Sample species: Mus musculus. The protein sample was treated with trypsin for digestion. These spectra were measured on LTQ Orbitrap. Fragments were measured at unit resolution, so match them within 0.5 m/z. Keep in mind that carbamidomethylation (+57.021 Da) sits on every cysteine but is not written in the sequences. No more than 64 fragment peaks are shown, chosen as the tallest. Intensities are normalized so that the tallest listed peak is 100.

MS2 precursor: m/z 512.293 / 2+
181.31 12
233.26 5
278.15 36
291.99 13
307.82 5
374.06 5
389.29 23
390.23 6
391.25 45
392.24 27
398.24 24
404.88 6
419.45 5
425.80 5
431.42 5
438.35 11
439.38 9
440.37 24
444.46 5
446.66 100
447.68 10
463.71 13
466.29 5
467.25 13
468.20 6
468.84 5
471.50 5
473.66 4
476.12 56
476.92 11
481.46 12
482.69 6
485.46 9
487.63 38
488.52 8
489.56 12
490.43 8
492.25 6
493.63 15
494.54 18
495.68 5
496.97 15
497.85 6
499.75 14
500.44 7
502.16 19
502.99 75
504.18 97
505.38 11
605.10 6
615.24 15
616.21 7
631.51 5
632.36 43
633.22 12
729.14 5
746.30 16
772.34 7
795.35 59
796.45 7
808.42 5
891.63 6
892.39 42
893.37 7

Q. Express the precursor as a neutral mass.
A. 1022.571 Da, which is the difference m/z − 1.00728 multiplied by 2.

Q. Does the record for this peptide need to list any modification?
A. Yes, the peptide bears a heavy SILAC label on R8.

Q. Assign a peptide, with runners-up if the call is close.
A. MPYQILPR[+6.0201] (0.99)

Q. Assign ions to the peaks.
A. 181.31 -> y(1); 278.15 -> y(2); 391.25 -> y(3); 398.24 -> y(6)^2; 446.66 -> y(7)^2; 492.25 -> a(4); 502.16 -> b(4)-H2O; 502.99 -> parent-H2O^2; 504.18 -> y(4); 505.38 -> y(4) iso1; 615.24 -> b(5)-H2O or y(5)-NH3; 632.36 -> y(5); 729.14 -> b(6)-NH3; 746.30 -> b(6); 795.35 -> y(6); 796.45 -> y(6) iso1; 892.39 -> y(7); 893.37 -> y(7) iso1

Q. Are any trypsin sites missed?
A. None.